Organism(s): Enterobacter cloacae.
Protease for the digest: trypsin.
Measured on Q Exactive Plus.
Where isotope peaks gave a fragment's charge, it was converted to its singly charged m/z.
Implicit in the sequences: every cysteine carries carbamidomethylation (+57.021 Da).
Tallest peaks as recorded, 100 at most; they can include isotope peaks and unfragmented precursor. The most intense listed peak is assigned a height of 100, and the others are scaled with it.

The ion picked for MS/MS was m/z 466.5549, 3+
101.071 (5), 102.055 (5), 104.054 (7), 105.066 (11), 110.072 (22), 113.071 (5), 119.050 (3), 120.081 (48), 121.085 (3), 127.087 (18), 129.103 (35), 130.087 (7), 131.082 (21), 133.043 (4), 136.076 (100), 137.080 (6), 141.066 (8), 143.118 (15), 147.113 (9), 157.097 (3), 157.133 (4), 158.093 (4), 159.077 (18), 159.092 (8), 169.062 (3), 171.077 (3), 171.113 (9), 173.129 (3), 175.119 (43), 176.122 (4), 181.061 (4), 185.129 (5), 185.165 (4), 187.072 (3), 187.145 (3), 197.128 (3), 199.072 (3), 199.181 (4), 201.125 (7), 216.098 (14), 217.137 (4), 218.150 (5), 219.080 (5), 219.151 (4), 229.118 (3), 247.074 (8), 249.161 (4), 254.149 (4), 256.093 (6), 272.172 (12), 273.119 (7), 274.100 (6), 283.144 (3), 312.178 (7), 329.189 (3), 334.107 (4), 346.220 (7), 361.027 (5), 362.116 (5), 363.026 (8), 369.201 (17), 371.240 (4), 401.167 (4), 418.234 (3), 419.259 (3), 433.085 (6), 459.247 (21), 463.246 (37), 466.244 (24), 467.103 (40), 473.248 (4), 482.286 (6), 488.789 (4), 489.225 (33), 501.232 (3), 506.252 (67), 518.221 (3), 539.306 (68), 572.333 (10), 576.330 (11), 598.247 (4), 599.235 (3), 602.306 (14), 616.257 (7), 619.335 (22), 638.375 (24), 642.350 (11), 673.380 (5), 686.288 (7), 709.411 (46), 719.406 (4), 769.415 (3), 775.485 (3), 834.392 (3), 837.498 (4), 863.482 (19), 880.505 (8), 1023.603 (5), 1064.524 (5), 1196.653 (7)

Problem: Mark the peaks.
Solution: 175.119 (y(1)+) | 346.220 (y(2)+) | 506.252 (y(3)+) | 619.335 (y(4)+) | 216.098 (b(2)+) | 273.119 (b(3)+) | 501.232 (b(5)+) | 616.257 (b(6)+) | 158.093 (y(1)-NH3+) | 489.225 (y(3)-NH3+) | 602.306 (y(4)-NH3+) | 199.072 (b(2)-NH3+) | 256.093 (b(3)-NH3+) | 598.247 (b(6)-H2O+) | 599.235 (b(6)-NH3+) | 401.167 (GLDD internal) | 101.071 (immonium Q) | 133.043 (immonium C(cam)) | 136.076 (immonium Y) | 137.080 (immonium Y iso1) | 176.122 (y(1)+ iso1)

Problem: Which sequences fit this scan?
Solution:
- SQGLDDYICK(carb)R (confidence 0.90)

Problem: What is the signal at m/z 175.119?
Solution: Ion: y(1)+. m/z: 175.119. Corresponds to the last residue (R), charge 1+.

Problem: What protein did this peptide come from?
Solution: CTP synthase (pyrG, A0A155Z004), residues 253 to 263; the same sequence is also encoded elsewhere (other genes: 1).

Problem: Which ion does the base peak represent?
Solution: The peak at m/z 136.076 belongs to immonium Y, i.e. the immonium ion of tyrosine.